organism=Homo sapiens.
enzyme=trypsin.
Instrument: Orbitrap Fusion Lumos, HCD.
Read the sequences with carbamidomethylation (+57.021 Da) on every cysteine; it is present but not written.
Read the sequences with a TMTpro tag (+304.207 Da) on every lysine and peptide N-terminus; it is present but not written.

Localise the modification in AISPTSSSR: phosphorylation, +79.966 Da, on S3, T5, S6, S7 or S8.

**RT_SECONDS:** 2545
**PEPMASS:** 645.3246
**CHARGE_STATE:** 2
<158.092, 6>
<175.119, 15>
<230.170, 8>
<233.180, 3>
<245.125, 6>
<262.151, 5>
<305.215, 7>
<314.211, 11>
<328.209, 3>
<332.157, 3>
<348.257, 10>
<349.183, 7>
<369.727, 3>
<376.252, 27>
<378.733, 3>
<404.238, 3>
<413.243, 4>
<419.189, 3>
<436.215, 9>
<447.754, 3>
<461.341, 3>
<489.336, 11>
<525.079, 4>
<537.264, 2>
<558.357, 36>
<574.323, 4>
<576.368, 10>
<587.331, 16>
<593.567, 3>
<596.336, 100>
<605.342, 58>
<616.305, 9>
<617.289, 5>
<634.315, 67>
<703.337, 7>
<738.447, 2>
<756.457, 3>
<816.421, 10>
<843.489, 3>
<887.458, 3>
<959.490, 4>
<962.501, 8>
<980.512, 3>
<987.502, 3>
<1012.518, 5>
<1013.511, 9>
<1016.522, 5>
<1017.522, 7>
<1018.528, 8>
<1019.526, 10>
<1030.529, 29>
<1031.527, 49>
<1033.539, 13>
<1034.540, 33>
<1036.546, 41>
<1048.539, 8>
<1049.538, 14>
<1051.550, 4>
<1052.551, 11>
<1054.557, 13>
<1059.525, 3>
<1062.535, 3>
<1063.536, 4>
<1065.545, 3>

The ion evidence from y5 at 537.264 and y6 at 634.315 matches a modified S3 and not a modification on T5. It is S3, and not S6, that fits y4 at 436.215, y5 at 537.264 and y6 at 634.315. Putting the modification on S3 matches y3 at 349.183, y4 at 436.215 and y6 at 634.315; putting it on S7 does not. It sits on S3: AIS(ph)PTSSSR.

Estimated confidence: very high, 99%
Peak labels: 596.336 is precursor-H3PO4++, 634.315 is y6, 558.357 is b3-H3PO4, 376.252 is b1, 175.119 is y1, 489.336 is b2, 348.257 is a1, 816.421 is y8-H3PO4, 616.305 is y6-H2O, 436.215 is y4, 305.215 is cleaved tag, 703.337 is y7-H3PO4, 349.183 is y3, 245.125 is y2-NH3, 158.092 is y1-NH3, 617.289 is y6-NH3, 262.151 is y2, 332.157 is y3-NH3, 756.457 is b5-H3PO4, 461.341 is a2, 419.189 is y4-NH3, 843.489 is b6-H3PO4, 537.264 is y5